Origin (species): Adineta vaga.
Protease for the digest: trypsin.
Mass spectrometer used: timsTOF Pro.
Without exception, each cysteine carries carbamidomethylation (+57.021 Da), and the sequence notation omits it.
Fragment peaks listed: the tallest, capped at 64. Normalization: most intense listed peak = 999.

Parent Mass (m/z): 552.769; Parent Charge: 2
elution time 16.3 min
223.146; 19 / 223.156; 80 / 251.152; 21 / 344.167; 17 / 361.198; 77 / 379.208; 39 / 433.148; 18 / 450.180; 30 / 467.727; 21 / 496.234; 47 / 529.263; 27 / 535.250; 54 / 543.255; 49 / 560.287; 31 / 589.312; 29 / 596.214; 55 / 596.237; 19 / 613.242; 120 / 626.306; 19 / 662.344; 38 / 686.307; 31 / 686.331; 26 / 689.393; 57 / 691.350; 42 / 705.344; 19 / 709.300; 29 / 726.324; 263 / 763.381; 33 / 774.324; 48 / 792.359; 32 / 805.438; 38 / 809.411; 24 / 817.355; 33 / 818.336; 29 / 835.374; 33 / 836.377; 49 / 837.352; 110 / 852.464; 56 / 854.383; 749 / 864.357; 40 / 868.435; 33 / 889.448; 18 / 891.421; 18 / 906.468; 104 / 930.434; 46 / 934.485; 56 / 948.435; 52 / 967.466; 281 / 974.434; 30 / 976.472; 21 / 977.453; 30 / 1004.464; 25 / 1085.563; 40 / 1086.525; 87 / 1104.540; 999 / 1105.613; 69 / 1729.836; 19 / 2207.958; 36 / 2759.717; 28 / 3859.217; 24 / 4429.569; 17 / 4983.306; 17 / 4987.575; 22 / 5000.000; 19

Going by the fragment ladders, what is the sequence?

Precursor m/z 552.769, charge 2+, neutral mass 1103.523 Da.

y ions in order from the C-terminus, measured from water plus a proton (19.018):
y? 450.180: +431.162 = a gap of unknown composition
y? 613.242: +163.062 = Y
y? 726.324: +113.082 = L/I
y? 854.383: +128.059 = Q
y? 967.466: +113.083 = L/I
What is left from the last y ion to MH+: 137.06 = H

The b ions, taken from the N-terminus, build up from a proton (1.007):
b2 251.152: +250.145 = a gap that could be H + L/I
b3 379.208: +128.056 = Q

Together the steps give HLQLY<431.162>, with each open stretch written as its mass. Read L as L or I.

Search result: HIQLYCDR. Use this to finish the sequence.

431.162: C[Carbamidomethyl]DR, 431.159 by calculation
Peptide mass: 1103.518 Da (calculated).

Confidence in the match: confident, 99%
Peak labels: 450.180 (y3); 613.242 (y4); 726.324 (y5); 854.383 (y6); 967.466 (y7); 251.152 (b2); 379.208 (b3); 433.148 (y3-NH3); 596.214 (y4-NH3); 709.300 (y5-NH3); 836.377 (y6-H2O); 837.352 (y6-NH3); 361.198 (b3-H2O); 223.156 (a2)